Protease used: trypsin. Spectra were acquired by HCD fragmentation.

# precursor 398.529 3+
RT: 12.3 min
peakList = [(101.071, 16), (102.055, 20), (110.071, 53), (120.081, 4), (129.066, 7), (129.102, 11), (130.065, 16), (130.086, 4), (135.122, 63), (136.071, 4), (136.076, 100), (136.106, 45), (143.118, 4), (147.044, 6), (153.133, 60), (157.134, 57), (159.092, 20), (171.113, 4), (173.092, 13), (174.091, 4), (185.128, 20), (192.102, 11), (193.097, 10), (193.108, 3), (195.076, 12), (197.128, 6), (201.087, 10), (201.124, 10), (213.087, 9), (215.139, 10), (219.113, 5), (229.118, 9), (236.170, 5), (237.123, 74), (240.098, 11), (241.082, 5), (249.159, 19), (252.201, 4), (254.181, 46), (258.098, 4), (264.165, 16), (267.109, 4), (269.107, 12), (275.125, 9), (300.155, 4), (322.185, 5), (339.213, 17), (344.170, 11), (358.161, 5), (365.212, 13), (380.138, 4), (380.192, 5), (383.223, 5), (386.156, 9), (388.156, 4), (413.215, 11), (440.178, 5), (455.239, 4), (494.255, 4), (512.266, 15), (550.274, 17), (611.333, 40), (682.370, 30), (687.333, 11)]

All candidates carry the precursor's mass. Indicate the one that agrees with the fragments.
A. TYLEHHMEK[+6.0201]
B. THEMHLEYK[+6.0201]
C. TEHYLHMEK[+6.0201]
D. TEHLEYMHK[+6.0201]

The answer is A, TYLEHHMEK[+6.0201].

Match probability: 0.95
Ion assignments:
immonium E: 102.055
immonium H: 110.071
y1-H2O: 135.122
immonium Y: 136.076
y1-NH3: 136.106
y1: 153.133
a2: 237.123
y2-H2O: 264.165
y5++: 344.170
internal LEH: 380.192
y3: 413.215
y4: 550.274
y5: 687.333